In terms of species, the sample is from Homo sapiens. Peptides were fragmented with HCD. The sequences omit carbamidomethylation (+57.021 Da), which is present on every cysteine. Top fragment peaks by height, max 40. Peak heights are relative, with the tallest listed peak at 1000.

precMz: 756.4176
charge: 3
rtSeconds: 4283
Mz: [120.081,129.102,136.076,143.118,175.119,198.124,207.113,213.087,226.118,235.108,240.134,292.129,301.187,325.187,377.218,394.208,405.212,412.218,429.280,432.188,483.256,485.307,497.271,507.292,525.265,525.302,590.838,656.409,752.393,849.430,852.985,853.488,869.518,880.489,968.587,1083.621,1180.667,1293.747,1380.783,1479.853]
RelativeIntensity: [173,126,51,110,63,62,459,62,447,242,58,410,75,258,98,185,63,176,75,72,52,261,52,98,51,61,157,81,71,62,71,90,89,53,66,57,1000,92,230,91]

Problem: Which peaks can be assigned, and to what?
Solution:
301.187: y3 +GPK
429.280: y4 +K
656.409: y6 +NL
869.518: y8 +NV
968.587: y9 +V
1083.621: y10 +D
1180.667: y11 +P
590.838: y11^2
1293.747: y12 +I
1380.783: y13 +S
1479.853: y14 +V
852.985: y16^2 +PQ
235.108: b2 +SF
292.129: b3 +G
405.212: b4 +I
129.102: y1-H2O
207.113: a2
377.218: a4
198.124: int. PQ-CO
213.087: int. PD
226.118: int. PQ
325.187: int. PQV
412.218: int. PQVS
525.265: int. PDVNV
525.302: int. PQVSI
120.081: imm. F
853.488: y16^2 iso1

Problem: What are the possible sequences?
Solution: {"SFGISAPQVSIPDVNVNLKGPK": "99%"}

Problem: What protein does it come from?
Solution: Neuroblast differentiation-associated protein AHNAK (AHNAK, Q09666), residues 5186 to 5207.

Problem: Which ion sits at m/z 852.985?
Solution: m/z: 852.985 | Ion: y16^2 | Description: the last 16 residues (PQVSIPDVNVNLKGPK), charge 2+